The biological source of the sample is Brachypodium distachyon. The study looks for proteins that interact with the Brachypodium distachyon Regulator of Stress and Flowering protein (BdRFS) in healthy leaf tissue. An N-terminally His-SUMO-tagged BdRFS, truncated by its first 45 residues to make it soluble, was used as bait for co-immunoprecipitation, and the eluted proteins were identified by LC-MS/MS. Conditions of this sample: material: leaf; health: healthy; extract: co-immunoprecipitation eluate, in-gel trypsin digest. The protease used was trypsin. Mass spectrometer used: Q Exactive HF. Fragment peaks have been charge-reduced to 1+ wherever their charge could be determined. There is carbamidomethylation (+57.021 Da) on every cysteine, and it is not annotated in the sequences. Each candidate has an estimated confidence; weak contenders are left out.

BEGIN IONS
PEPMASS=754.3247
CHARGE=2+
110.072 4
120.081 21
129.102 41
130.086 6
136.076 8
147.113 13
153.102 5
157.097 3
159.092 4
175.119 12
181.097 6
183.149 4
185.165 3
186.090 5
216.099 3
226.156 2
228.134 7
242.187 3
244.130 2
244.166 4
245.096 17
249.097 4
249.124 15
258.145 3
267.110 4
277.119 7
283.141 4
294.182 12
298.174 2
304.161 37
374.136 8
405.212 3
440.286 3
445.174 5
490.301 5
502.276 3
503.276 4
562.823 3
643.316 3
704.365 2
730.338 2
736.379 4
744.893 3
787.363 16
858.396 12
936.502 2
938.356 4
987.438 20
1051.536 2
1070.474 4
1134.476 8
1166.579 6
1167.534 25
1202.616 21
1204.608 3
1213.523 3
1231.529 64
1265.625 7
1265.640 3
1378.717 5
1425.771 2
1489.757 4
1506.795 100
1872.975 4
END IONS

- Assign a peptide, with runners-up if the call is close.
  FEPM[+15.9949]EAGSGYEFK 0.99

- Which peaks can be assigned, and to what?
  y11: 1231.529
y1-H2O: 129.102
y11-CH4SO: 1167.534
imm. F: 120.081
y9: 987.438
y7: 787.363
a2: 249.124
y1: 147.113
y2: 294.182
y8: 858.396
internal-EPM[+15.9949]: 374.136
imm. Y: 136.076
y10: 1134.476
b2: 277.119
y1-NH3: 130.086
internal-PM[+15.9949]EA: 445.174
y10-CH4SO: 1070.474
y11-H2O: 1213.523
internal-AGS: 216.099
y5: 643.316
y3-H2O: 405.212
y6: 730.338

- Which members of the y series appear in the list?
  y1, y2, y5, y6, y7, y8, y9, y10 and y11.

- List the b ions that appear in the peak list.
  b2.